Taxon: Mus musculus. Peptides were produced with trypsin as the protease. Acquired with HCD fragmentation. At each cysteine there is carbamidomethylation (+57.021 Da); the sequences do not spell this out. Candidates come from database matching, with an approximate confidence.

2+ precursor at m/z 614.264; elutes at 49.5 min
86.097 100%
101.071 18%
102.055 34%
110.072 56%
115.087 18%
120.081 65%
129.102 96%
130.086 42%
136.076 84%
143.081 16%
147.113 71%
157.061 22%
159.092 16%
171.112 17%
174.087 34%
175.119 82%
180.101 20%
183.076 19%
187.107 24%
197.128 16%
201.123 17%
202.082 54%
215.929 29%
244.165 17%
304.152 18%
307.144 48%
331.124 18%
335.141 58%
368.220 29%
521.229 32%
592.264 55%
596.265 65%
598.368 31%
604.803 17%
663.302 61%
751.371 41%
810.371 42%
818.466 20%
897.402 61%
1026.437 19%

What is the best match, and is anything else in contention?
NSESFAAWCR, probability 99%

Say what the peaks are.
y1 at 175.119, y3 at 521.229, y4 at 592.264, y5 at 663.302, y6 at 810.371, y7 at 897.402, y8 at 1026.437, b2 at 202.082, b3 at 331.124, a2 at 174.087, E immonium at 102.055, F immonium at 120.081, W immonium at 159.092

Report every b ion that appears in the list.
b2 and b3.

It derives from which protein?
Protein LRATD1 (Lratd1, Q9D650), residues 211 to 220 (shared; other genes: 1).

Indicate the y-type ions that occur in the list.
y1, y3, y4, y5, y6, y7 and y8.

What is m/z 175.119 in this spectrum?
For m/z 175.119, the assignment is y1: the last residue (R), charge 1+.